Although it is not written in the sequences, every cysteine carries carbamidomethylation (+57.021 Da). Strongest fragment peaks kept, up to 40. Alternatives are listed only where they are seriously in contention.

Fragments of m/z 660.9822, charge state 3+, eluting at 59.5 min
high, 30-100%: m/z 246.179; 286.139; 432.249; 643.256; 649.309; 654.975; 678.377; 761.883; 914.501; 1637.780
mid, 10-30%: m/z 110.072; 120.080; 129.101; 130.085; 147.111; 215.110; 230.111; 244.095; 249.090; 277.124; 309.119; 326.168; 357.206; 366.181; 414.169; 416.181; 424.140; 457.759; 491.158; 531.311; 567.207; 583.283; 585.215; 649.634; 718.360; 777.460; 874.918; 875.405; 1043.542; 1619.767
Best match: GGTQDSSSAFEHVFVGEVK
Probability: 0.99
Also possible: nothing close
Calculated monoisotopic mass: 1979.9225 Da | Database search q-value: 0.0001 | Neutral mass: 1979.925 Da | Order not shown by the fragments: G1-Q4, S7-F10, G16-E17
Assigned peaks:
- imm H, 110.072
- imm F, 120.080
- y(1)-H2O, 129.101
- y(1)-NH3, 130.085
- y(1), 147.111
- internal-TQ, 230.111
- y(2), 246.179
- internal-VGE, 286.139
- y(3)-H2O, 357.206
- y(4), 432.249
- y(8)^2, 457.759
- y(5), 531.311
- precursor-H2O^3, 654.975
- y(6), 678.377
- y(13)^2, 718.360
- y(14)^2, 761.883
- y(7), 777.460
- y(16)-NH3^2, 874.918
- y(8), 914.501
- y(9), 1043.542
- y(15)-H2O, 1619.767
- y(15), 1637.780

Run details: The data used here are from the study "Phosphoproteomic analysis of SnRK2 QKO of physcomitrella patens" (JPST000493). Experimental condition: organism: Physcomitrella patens. The peptides come from proteins digested with trypsin. The instrument in this experiment was TripleTOF 5600.